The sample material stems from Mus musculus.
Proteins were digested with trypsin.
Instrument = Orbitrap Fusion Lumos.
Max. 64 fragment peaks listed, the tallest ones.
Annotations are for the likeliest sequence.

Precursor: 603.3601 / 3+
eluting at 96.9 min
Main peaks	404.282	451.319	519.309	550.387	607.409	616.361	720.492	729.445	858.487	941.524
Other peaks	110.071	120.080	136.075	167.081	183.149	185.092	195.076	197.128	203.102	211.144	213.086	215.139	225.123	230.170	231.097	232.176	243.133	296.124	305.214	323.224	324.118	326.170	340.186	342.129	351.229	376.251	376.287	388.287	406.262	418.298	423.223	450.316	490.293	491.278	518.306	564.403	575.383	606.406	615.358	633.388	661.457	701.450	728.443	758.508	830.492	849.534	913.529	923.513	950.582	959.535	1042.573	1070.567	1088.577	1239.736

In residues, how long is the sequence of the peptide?
The peptide is 11 residues long.

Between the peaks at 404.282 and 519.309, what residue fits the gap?
Observed difference: 115.027. Matching residue: aspartate (D). Residue mass: 115.027.

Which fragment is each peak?
451.319 = y1 +K(+304.21) | 550.387 = y2 +V | 607.409 = y3 +G | 720.492 = y4 +L | 849.534 = y5 +E | 950.582 = y6 +T | 404.282 = b1 +(+304.21)-V | 519.309 = b2 +D | 616.361 = b3 +P | 729.445 = b4 +L | 858.487 = b5 +E | 959.535 = b6 +T | 1088.577 = b7 +E | 941.524 = b6-H2O | 1070.567 = b7-H2O | 376.287 = a1 | 701.450 = a4 | 830.492 = a5 | 183.149 = int. PL-CO | 185.092 = int. DP-CO | 203.102 = int. ET-CO | 211.144 = int. PL | 213.086 = int. DP | 215.139 = int. LE-CO | 225.123 = int. LE-H2O | 231.097 = int. ET | 243.133 = int. LE | 326.170 = int. DPL | 340.186 = int. PLE | 305.214 = whole tag

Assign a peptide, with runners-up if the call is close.
* (+304.21)-VDPLETELGVK(+304.21) 0.99

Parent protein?
Ubiquitin-protein ligase E3A (Ube3a, O08759), residues 420 to 430.

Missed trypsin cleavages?
Count: 0.